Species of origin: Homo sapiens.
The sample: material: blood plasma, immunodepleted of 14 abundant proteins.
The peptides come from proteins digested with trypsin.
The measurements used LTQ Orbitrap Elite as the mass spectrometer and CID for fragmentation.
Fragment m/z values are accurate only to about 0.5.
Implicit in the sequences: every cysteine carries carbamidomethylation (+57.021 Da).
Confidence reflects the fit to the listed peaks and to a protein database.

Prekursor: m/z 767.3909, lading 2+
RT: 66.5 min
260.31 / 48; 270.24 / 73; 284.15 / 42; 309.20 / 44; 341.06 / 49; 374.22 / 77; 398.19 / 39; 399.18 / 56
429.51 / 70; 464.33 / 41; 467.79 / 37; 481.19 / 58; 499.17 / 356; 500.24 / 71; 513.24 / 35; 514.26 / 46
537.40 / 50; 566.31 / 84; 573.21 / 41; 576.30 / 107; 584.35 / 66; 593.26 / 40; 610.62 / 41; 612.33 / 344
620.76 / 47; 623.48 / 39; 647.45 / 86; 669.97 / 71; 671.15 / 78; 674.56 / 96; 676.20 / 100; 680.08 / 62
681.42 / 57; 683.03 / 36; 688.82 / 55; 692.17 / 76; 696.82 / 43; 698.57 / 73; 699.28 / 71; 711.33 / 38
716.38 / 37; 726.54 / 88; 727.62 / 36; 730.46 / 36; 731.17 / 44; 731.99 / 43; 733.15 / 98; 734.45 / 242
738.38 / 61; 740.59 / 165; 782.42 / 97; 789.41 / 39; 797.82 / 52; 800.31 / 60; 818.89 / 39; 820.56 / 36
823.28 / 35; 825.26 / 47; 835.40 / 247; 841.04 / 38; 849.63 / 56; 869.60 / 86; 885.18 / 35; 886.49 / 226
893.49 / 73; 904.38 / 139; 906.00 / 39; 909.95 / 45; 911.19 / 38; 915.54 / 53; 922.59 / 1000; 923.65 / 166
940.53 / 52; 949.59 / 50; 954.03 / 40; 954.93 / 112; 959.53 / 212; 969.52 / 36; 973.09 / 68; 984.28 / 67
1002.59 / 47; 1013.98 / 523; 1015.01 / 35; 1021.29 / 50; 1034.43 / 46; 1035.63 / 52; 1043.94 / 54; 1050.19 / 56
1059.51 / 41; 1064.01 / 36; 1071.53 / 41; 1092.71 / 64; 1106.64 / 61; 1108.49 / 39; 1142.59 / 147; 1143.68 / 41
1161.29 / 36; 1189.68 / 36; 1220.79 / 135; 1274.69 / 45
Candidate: (+27.99)-IGQDGISTSATTNLK
Confidence: good
Chemical formula: C63H108N18O26 | Calculated mass: 1532.7682 Da | Mass error: -0.6 ppm | Intensity explained: 44% | Backbone bonds with an ion: 9 of 14 | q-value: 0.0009 | From protein: Apolipoprotein B-100 (APOB, P04114) | Position in protein: 1647-1661 | Species: Homo sapiens | Precursor neutral mass: 1532.767 Da
Peak annotations:
y2	260.31
y3	374.22
y5	576.30
y6	647.45
y7	734.45
y8	835.40
y9	922.59
y10	1035.63
b5	499.17
b6	612.33
b7	699.28
b8	800.31
b11	1059.51
b13	1274.69
y7-H2O	716.38
y9-H2O	904.38
y12-H2O	1189.68
b3-H2O	309.20
b5-H2O	481.19
b7-H2O	681.42
b8-H2O	782.42
b10-H2O	940.53
b12-H2O	1142.59
a6	584.35
b5 isotope	500.24
y9 isotope	923.65
b12-H2O isotope	1143.68